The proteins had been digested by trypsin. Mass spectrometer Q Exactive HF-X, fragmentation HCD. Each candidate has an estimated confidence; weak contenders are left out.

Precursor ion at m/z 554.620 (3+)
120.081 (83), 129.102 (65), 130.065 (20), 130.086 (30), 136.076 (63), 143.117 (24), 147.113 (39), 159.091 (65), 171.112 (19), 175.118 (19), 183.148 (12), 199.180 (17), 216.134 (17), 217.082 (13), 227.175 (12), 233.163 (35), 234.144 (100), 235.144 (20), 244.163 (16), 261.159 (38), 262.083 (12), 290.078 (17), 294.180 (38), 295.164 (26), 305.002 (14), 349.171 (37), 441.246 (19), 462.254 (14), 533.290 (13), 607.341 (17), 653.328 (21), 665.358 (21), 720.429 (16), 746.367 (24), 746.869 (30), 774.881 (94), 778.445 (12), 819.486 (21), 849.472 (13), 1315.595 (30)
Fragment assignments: 147.113 y1, 234.144 y2, 349.171 y3, 462.254 y4, 533.290 y5, 653.328 y11²⁺, 746.367 y12²⁺, 774.881 y13²⁺, 171.112 b2, 129.102 y1-H2O, 130.086 y1-NH3, 216.134 y2-H2O, 143.117 a2, 120.081 F immonium, 159.091 W immonium, 746.869 y12²⁺ M+1
Putative peptide: LGWERPGWFALDSK
Match confidence: secure
Calculated mass: 1660.8362 Da | Explained intensity: 56% | Backbone bonds with an ion: 8 of 13 | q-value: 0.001 | Observed mass: 1660.838 Da